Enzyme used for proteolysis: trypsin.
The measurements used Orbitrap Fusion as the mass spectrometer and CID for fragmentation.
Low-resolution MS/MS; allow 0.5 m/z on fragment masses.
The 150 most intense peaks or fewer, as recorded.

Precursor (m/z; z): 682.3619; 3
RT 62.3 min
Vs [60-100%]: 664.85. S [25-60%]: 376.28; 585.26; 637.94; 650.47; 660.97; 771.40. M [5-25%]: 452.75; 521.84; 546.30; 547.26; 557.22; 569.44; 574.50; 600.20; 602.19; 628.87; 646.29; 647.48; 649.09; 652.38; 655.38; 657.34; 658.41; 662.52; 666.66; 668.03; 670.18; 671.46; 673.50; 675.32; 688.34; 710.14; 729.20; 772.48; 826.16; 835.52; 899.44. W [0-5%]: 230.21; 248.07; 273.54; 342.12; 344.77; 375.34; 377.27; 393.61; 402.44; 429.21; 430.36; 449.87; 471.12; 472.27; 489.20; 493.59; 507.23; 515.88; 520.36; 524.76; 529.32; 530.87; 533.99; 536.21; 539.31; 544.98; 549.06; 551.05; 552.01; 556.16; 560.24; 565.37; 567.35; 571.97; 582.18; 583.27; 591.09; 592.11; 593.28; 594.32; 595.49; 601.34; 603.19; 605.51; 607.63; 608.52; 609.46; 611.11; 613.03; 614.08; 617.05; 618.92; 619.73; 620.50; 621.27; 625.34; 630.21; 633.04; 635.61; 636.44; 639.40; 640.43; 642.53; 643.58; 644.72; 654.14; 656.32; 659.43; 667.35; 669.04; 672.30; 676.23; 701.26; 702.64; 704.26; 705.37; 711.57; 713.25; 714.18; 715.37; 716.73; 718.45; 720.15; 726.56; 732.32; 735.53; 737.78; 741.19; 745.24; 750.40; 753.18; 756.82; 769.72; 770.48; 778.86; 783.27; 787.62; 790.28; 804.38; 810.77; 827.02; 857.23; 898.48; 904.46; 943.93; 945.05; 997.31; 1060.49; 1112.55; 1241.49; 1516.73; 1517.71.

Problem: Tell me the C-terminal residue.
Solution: Lysine [K].

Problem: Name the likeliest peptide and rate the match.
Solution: (tmt)-EGLELPEDEEEK(ac)K(tmt) 99%

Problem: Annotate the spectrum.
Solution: 376.28 y1, 377.27 y1 M+1, 524.76 y6²⁺, 546.30 y2, 557.22 b8²⁺ or y12-H2O³⁺, 628.87 y8-H2O²⁺, 637.94 y8²⁺, 657.34 y3-H2O, 658.41 b4, 659.43 b4 M+1, 675.32 y3, 676.23 y3 M+1, 771.40 b5, 772.48 b5 M+1, 804.38 y4, 835.52 b12²⁺, 1112.55 b8, 1241.49 b9, 1516.73 y10, 1517.71 y10 M+1